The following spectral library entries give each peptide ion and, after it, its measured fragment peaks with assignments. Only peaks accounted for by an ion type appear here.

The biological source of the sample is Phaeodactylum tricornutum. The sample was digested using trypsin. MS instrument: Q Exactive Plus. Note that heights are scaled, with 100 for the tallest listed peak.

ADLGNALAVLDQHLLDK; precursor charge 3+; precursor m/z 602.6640
- 129.102 (13) [y1-H2O+]
- 130.086 (13) [y1-NH3+]
- 147.112 (22) [y1+]
- 159.076 (41) [a2+]
- 187.071 (53) [b2+]
- 243.108 (87) [int. GNA]
- 256.164 (21) [int. ALA]
- 262.139 (32) [y2+]
- 285.155 (25) [int. LGN]
- 299.170 (20) [int. NAL]
- 339.165 (28) [b4-H2O+]
- 356.192 (32) [int. LGNA]
- 375.222 (25) [y3+]
- 381.150 (13) [int. DQH]
- 454.190 (12) [b5-NH3+]
- 488.306 (24) [y4+]
- 491.271 (23) [y8++]
- 494.234 (25) [int. LDQH]
- 540.804 (16) [y9++]
- 576.323 (21) [y10++]
- 625.365 (32) [y5+]
- 632.866 (12) [y11++]
- 736.398 (21) [y6-NH3+]
- 753.423 (29) [y6+]
- 868.449 (66) [y7+]
- 981.533 (100) [y8+]
- 1080.602 (63) [y9+]
- 1151.640 (81) [y10+]
- 1264.723 (19) [y11+]
Conf.: near certain, 99%

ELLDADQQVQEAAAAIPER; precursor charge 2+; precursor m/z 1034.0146
- 175.118 (25) [y1+]
- 187.071 (4) [int. DA]
- 215.138 (15) [a2+]
- 227.102 (4) [int. PE]
- 228.134 (3) [int. QV]
- 229.117 (8) [int. LD]
- 243.133 (15) [b2+]
- 244.093 (5) [int. DQ]
- 257.124 (3) [int. QQ]
- 300.154 (4) [int. LDA]
- 302.097 (5) [int. DAD]
- 338.210 (4) [b3-H2O+]
- 372.151 (4) [int. DQQ]
- 383.198 (4) [y3-H2O+]
- 384.187 (7) [y3-NH3+]
- 401.213 (100) [y3+]
- 415.183 (5) [int. LDAD]
- 453.233 (9) [b4-H2O+]
- 514.298 (24) [y4+]
- 524.273 (5) [b5-H2O+]
- 585.335 (16) [y5+]
- 639.294 (4) [b6-H2O+]
- 656.375 (16) [y6+]
- 727.410 (13) [y7+]
- 785.372 (3) [b7+]
- 798.445 (17) [y8+]
- 895.414 (5) [b8-H2O+]
- 913.419 (4) [b8+]
- 927.488 (16) [y9+]
- 994.483 (5) [b9-H2O+]
- 1012.490 (5) [b9+]
- 1037.531 (3) [y10-H2O+]
- 1038.519 (6) [y10-NH3+]
- 1055.547 (36) [y10+]
- 1154.615 (25) [y11+]
- 1265.652 (6) [y12-NH3+]
- 1282.674 (18) [y12+]
- 1393.703 (6) [y13-NH3+]
- 1410.734 (12) [y13+]
- 1525.754 (13) [y14+]
- 1596.792 (7) [y15+]
Conf.: very likely, 90%

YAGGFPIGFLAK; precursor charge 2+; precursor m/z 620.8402
- 86.097 (51) [imm. L/I]
- 101.071 (4) [int. AG-CO]
- 120.081 (35) [imm. F]
- 129.065 (2) [int. AG]
- 129.102 (11) [y1-H2O+]
- 130.086 (4) [y1-NH3+]
- 136.075 (100) [imm. Y]
- 147.112 (9) [y1+]
- 183.149 (8) [int. PI-CO]
- 186.087 (3) [int. AGG]
- 200.139 (2) [y2-H2O+]
- 201.123 (3) [y2-NH3+]
- 207.112 (53) [a2+]
- 211.144 (5) [int. PI]
- 218.149 (6) [y2+]
- 235.107 (21) [b2+]
- 262.118 (3) [int. GGF]
- 268.165 (5) [int. PIG]
- 292.128 (4) [b3+]
- 318.180 (4) [int. IGF]
- 321.155 (3) [a4+]
- 331.234 (7) [y3+]
- 333.155 (3) [int. AGGF]
- 349.149 (3) [b4+]
- 373.233 (8) [y7++]
- 389.217 (2) [int. GFLA]
- 415.234 (8) [int. GFPI]
- 478.302 (4) [y4+]
- 528.317 (5) [int. PIGFL]
- 535.323 (13) [y5+]
- 599.355 (5) [int. PIGFLA]
- 745.458 (37) [y7+]
- 949.539 (2) [y9+]
- 1006.569 (16) [y10+]
- 1077.605 (6) [y11+]
Conf.: near certain, 99%